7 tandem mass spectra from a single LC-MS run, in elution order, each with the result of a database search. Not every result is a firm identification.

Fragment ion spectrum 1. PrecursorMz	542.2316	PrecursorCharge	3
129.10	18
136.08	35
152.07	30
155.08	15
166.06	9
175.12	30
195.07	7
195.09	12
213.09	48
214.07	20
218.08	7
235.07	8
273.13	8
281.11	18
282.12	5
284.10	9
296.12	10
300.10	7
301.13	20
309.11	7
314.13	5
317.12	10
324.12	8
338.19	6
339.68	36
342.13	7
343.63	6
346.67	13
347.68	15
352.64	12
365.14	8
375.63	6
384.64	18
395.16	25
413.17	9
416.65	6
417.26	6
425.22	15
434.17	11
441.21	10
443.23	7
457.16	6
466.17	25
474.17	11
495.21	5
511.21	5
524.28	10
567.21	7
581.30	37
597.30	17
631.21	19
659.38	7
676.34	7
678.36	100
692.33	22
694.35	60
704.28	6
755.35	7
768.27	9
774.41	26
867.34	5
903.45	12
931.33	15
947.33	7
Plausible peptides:
1. YHGHSM(+15.99)SDP(+15.99)GVSYR: leaning, 70%
2. none of these: doubtful, 30%
Precursor neutral mass: 1623.673 Da
Peak annotations:
129.10	18 [?]
136.08	35 [Imm-Y]
152.07	30 [?]
155.08	15 [?]
166.06	9 [?]
175.12	30 [y1+]
195.07	7 [?]
195.09	12 [?]
213.09	48 [?]
214.07	20 [?]
218.08	7 [?]
235.07	8 [?]
273.13	8 [a2+]
281.11	18 [?]
282.12	5 [int GHS]
284.10	9 [?]
296.12	10 [?]
300.10	7 [?]
301.13	20 [b2+]
309.11	7 [?]
314.13	5 [?]
317.12	10 [?]
324.12	8 [?]
338.19	6 [y2+]
339.68	36 [?]
342.13	7 [?]
343.63	6 [?]
346.67	13 [?]
347.68	15 [y6++]
352.64	12 [?]
365.14	8 [b6++]
375.63	6 [?]
384.64	18 [?]
395.16	25 [?]
413.17	9 [?]
416.65	6 [?]
417.26	6 [?]
425.22	15 [y3+]
434.17	11 [?]
441.21	10 [?]
443.23	7 [?]
457.16	6 [b8-H2O++]
466.17	25 [b8++]
474.17	11 [?]
495.21	5 [b4+]
511.21	5 [?]
524.28	10 [y4+]
567.21	7 [?]
581.30	37 [y5+]
597.30	17 [?]
631.21	19 [?]
659.38	7 [?]
676.34	7 [y6-H2O+]
678.36	100 [?]
692.33	22 [?]
694.35	60 [y6+]
704.28	6 [?]
755.35	7 [?]
768.27	9 [?]
774.41	26 [?]
867.34	5 [b8-CH4SO+]
903.45	12 [?]
931.33	15 [b8+]
947.33	7 [?]

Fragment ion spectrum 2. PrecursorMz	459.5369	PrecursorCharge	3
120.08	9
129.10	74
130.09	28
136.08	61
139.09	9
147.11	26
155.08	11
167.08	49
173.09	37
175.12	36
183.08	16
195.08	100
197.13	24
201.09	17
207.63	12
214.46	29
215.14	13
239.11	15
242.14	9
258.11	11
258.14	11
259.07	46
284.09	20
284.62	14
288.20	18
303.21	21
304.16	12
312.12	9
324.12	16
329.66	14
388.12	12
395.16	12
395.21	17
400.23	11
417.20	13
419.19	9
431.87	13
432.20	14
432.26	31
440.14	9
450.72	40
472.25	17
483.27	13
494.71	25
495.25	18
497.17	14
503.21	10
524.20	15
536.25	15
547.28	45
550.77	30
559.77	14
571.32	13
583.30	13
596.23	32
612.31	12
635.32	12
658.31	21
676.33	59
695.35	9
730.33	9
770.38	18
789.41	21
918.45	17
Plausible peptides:
1. EM(+15.99)E(-18.01)AELEDERK: leaning, 65%
2. E(-18.01)M(+15.99)EAELEDERK: doubtful, 20%
3. none of these: doubtful, 15%
Positional isomers that this scan does not fully resolve.
Precursor neutral mass: 1375.589 Da
Peak annotations, assuming the first:
120.08	9 [?]
129.10	74 [y1-H2O+]
130.09	28 [y1-NH3+]
136.08	61 [?]
139.09	9 [?]
147.11	26 [y1+]
155.08	11 [?]
167.08	49 [?]
173.09	37 [?]
175.12	36 [?]
183.08	16 [?]
195.08	100 [?]
197.13	24 [?]
201.09	17 [?]
207.63	12 [y3-H2O++]
214.46	29 [?]
215.14	13 [?]
239.11	15 [?]
242.14	9 [?]
258.11	11 [?]
258.14	11 [?]
259.07	46 [b2-H2O+]
284.09	20 [?]
284.62	14 [?]
288.20	18 [?]
303.21	21 [y2+]
304.16	12 [?]
312.12	9 [int E(-18.01)AE]
324.12	16 [b3-CH4SO+]
329.66	14 [y5-H2O++]
388.12	12 [b3+]
395.16	12 [b4-CH4SO+]
395.21	17 [y6++]
400.23	11 [?]
417.20	13 [?]
419.19	9 [?]
431.87	13 [?]
432.20	14 [?]
432.26	31 [y3+]
440.14	9 [?]
450.72	40 [y7-H2O++]
472.25	17 [?]
483.27	13 [?]
494.71	25 [?]
495.25	18 [y8++]
497.17	14 [?]
503.21	10 [?]
524.20	15 [b5-CH4SO+]
536.25	15 [?]
547.28	45 [y4+]
550.77	30 [y9++]
559.77	14 [?]
571.32	13 [?]
583.30	13 [?]
596.23	32 [?]
612.31	12 [?]
635.32	12 [?]
658.31	21 [y5-H2O+]
676.33	59 [y5+]
695.35	9 [?]
730.33	9 [?]
770.38	18 [?]
789.41	21 [y6+]
918.45	17 [y7+]

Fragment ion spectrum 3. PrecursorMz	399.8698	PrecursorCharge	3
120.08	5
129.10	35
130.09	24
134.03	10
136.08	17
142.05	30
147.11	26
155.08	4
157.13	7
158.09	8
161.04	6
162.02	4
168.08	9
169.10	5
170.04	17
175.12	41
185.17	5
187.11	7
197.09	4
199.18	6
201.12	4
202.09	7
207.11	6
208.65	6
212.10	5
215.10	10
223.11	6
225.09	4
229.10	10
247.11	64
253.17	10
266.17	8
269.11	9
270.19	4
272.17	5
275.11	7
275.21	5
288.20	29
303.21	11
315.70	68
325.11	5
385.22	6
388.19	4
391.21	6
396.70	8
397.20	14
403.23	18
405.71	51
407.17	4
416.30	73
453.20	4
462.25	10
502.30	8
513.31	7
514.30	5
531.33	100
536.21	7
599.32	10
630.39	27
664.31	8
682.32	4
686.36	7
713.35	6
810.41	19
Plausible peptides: not identified
Precursor neutral mass: 1196.588 Da

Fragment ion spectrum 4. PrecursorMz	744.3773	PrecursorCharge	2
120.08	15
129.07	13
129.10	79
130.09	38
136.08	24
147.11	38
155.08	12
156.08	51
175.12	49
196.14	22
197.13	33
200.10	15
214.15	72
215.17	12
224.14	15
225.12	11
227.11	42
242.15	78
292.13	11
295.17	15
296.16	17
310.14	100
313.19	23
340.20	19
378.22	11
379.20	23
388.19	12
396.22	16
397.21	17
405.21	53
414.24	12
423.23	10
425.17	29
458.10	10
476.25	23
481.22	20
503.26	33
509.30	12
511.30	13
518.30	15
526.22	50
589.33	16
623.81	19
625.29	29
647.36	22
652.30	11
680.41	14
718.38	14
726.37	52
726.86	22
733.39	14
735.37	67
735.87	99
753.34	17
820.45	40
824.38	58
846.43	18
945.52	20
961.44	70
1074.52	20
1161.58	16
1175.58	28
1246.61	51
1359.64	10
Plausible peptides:
1. QIATLHAQVTDM(+31.99)K: fairly confident, 90%
Cleavages seen: 11 of 12; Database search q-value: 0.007; Precursor neutral mass: 1486.740 Da
Peak annotations:
120.08	15 [?]
129.07	13 [?]
129.10	79 [y1-H2O+]
130.09	38 [y1-NH3+]
136.08	24 [?]
147.11	38 [y1+]
155.08	12 [?]
156.08	51 [?]
175.12	49 [?]
196.14	22 [?]
197.13	33 [?]
200.10	15 [int AQ]
214.15	72 [a2+]
215.17	12 [?]
224.14	15 [b2-H2O+]
225.12	11 [b2-NH3+]
227.11	42 [?]
242.15	78 [b2+]
292.13	11 [?]
295.17	15 [b3-H2O+]
296.16	17 [b3-NH3+]
310.14	100 [y2+]
313.19	23 [b3+]
340.20	19 [?]
378.22	11 [?]
379.20	23 [?]
388.19	12 [?]
396.22	16 [b4-H2O+]
397.21	17 [b4-NH3+]
405.21	53 [?]
414.24	12 [b4+]
423.23	10 [b8-H2O++]
425.17	29 [y3+]
458.10	10 [?]
476.25	23 [?]
481.22	20 [y8++]
503.26	33 [?]
509.30	12 [b5-H2O+]
511.30	13 [?]
518.30	15 [?]
526.22	50 [y4+]
589.33	16 [?]
623.81	19 [y11++]
625.29	29 [y5+]
647.36	22 [b6-NH3+]
652.30	11 [?]
680.41	14 [?]
718.38	14 [b7-NH3+]
726.37	52 [?]
726.86	22 [?]
733.39	14 [?]
735.37	67 [precursor-H2O++]
735.87	99 [precursor-NH3++]
753.34	17 [y6+]
820.45	40 [?]
824.38	58 [y7+]
846.43	18 [?]
945.52	20 [b9-NH3+]
961.44	70 [y8+]
1074.52	20 [y9+]
1161.58	16 [b11-NH3+]
1175.58	28 [y10+]
1246.61	51 [y11+]
1359.64	10 [?]

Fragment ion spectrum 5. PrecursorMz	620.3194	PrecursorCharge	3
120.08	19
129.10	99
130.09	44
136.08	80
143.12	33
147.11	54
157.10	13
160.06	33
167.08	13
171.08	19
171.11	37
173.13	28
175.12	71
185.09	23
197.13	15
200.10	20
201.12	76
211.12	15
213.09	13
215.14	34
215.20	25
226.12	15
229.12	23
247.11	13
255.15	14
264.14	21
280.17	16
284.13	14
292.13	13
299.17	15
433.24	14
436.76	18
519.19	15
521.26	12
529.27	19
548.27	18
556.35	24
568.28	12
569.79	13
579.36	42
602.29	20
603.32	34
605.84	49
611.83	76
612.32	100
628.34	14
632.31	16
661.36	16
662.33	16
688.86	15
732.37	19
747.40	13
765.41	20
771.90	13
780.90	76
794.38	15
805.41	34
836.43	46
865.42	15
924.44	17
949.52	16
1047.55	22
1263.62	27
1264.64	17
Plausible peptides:
1. VAQPSITDNK(+58.01)DGTVTVR: tentative, 40%
2. none of these: tentative, 60%
Precursor neutral mass: 1857.936 Da
Peak annotations:
120.08	19 [?]
129.10	99 [?]
130.09	44 [?]
136.08	80 [?]
143.12	33 [a2+]
147.11	54 [?]
157.10	13 [?]
160.06	33 [?]
167.08	13 [?]
171.08	19 [?]
171.11	37 [b2+]
173.13	28 [?]
175.12	71 [y1+]
185.09	23 [?]
197.13	15 [?]
200.10	20 [?]
201.12	76 [?]
211.12	15 [?]
213.09	13 [?]
215.14	34 [?]
215.20	25 [?]
226.12	15 [?]
229.12	23 [?]
247.11	13 [?]
255.15	14 [?]
264.14	21 [?]
280.17	16 [?]
284.13	14 [?]
292.13	13 [?]
299.17	15 [b3+]
433.24	14 [?]
436.76	18 [?]
519.19	15 [?]
521.26	12 [?]
529.27	19 [?]
548.27	18 [b10-NH3++]
556.35	24 [?]
568.28	12 [?]
569.79	13 [?]
579.36	42 [?]
602.29	20 [?]
603.32	34 [?]
605.84	49 [?]
611.83	76 [?]
612.32	100 [?]
628.34	14 [?]
632.31	16 [y11++]
661.36	16 [?]
662.33	16 [?]
688.86	15 [y12++]
732.37	19 [y13++]
747.40	13 [y7+]
765.41	20 [?]
771.90	13 [y14-H2O++]
780.90	76 [y14++]
794.38	15 [?]
805.41	34 [?]
836.43	46 [y15-NH3++]
865.42	15 [?]
924.44	17 [?]
949.52	16 [?]
1047.55	22 [y9+]
1263.62	27 [y11+]
1264.64	17 [?]

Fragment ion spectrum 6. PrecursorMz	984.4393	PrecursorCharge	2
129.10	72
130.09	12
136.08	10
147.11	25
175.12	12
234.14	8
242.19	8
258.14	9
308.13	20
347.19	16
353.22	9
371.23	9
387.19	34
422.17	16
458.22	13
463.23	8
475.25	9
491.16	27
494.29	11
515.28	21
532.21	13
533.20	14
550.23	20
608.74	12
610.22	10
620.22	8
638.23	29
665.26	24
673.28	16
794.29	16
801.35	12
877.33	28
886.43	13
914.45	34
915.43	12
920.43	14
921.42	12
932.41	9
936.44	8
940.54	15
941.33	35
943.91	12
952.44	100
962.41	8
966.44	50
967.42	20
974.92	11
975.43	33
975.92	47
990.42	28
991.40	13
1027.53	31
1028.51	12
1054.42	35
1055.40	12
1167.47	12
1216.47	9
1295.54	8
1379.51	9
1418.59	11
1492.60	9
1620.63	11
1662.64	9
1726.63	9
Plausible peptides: unidentified
Precursor neutral mass: 1966.864 Da

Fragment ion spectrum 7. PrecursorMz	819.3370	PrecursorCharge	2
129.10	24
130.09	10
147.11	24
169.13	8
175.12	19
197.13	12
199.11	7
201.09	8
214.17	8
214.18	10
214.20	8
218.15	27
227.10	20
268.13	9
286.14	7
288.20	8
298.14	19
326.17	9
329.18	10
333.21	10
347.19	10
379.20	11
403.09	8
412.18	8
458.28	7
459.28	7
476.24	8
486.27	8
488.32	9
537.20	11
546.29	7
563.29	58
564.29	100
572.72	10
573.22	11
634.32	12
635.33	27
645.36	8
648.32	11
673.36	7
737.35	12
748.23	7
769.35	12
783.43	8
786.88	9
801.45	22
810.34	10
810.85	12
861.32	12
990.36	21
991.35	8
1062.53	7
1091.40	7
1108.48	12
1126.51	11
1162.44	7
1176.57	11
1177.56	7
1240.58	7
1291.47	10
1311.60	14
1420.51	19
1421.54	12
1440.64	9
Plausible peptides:
1. M[+15.9949]E[-18.0106]DGVGC[+58.0055]LETAEEAK: doubtful, 20%
2. M[+15.9949]ED[-18.0106]GVGC[+58.0055]LETAEEAK: doubtful, 15%
3. none of these: leaning, 65%
Positional isomers that this scan does not fully resolve.
Precursor neutral mass: 1636.659 Da
Peak annotations, assuming the first:
129.10	24 [y1-H2O+]
130.09	10 [y1-NH3+]
147.11	24 [y1+]
169.13	8 [?]
175.12	19 [?]
197.13	12 [?]
199.11	7 [?]
201.09	8 [?]
214.17	8 [?]
214.18	10 [?]
214.20	8 [?]
218.15	27 [y2+]
227.10	20 [?]
268.13	9 [?]
286.14	7 [?]
288.20	8 [?]
298.14	19 [?]
326.17	9 [?]
329.18	10 [y3-H2O+]
333.21	10 [?]
347.19	10 [y3+]
379.20	11 [?]
403.09	8 [?]
412.18	8 [?]
458.28	7 [?]
459.28	7 [?]
476.24	8 [y4+]
486.27	8 [?]
488.32	9 [?]
537.20	11 [?]
546.29	7 [?]
563.29	58 [?]
564.29	100 [?]
572.72	10 [?]
573.22	11 [?]
634.32	12 [?]
635.33	27 [?]
645.36	8 [?]
648.32	11 [y6+]
673.36	7 [?]
737.35	12 [?]
748.23	7 [b7+]
769.35	12 [?]
783.43	8 [?]
786.88	9 [?]
801.45	22 [?]
810.34	10 [precursor-H2O++]
810.85	12 [?]
861.32	12 [b8+]
990.36	21 [b9+]
991.35	8 [?]
1062.53	7 [?]
1091.40	7 [b10+]
1108.48	12 [y10+]
1126.51	11 [?]
1162.44	7 [b11+]
1176.57	11 [?]
1177.56	7 [?]
1240.58	7 [?]
1291.47	10 [b12+]
1311.60	14 [?]
1420.51	19 [b13+]
1421.54	12 [?]
1440.64	9 [?]

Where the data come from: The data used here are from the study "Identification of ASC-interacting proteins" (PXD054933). The sample was prepared from Mus musculus. Experimental condition: material: bone marrow-derived macrophages; genotype: wild type; treatment: LPS plus ATP; dose: LPS 500 ng/mL, ATP 5 mM; extract: anti-ASC immunoprecipitation. Digestion enzyme: trypsin. Mass spectrometer: Q Exactive HF. Fragmentation method: HCD.